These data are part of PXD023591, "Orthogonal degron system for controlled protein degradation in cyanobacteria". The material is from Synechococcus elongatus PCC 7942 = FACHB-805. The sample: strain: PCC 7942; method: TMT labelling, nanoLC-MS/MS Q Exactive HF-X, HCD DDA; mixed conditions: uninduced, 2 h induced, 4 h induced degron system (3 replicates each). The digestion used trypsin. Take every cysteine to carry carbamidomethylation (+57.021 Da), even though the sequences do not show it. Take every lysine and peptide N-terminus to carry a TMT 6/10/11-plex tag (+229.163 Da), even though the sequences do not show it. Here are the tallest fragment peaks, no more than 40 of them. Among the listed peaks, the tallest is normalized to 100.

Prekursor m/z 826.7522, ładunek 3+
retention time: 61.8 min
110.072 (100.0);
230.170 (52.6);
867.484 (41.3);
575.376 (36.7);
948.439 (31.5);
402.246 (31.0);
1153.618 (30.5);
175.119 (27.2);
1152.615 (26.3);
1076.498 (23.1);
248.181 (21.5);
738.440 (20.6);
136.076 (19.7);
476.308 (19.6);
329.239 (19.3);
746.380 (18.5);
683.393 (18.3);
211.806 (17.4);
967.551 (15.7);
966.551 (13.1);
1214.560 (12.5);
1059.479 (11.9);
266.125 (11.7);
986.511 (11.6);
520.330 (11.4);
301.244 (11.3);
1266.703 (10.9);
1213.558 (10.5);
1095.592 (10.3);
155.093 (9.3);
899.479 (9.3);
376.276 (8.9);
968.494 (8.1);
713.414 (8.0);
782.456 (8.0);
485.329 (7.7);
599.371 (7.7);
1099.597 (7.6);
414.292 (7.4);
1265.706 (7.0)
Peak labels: 175.119 (y1 +R) | 402.246 (y3 +LN) | 746.380 (y6 +QTD) | 948.439 (y8 +SD) | 1076.498 (y9 +Q) | 1213.558 (y10 +H) | 329.239 (b1 +V) | 476.308 (b2 +F) | 575.376 (b3 +V) | 738.440 (b4 +Y) | 867.484 (b5 +E) | 966.551 (b6 +V) | 1095.592 (b7 +E) | 1152.615 (b8 +G) | 1265.706 (b9 +L) | 1059.479 (y9-NH3) | 301.244 (a1) | 266.125 (internal-HQ) | 110.072 (H immonium) | 136.076 (Y immonium) | 230.170 (tag ion) | 967.551 (b6 iso1) | 1153.618 (b8 iso1) | 1214.560 (y10 iso1) | 1266.703 (b9 iso1)
Hits:
1. VFVYEVEGLHQSDQTDLNR - 0.99
Mods: only the fixed ones | Molecular formula: C106[13C]4H169N28[15N]O36 | Monoisotopic mass: 2477.2390 Da | Precursor mass error: -1.7 ppm | Cleavages seen: 14 of 18 | Source protein: Phycocyanin linker protein 9K (Synpcc7942_1051, Q31PD8) | Protein's organism: Synechococcus elongatus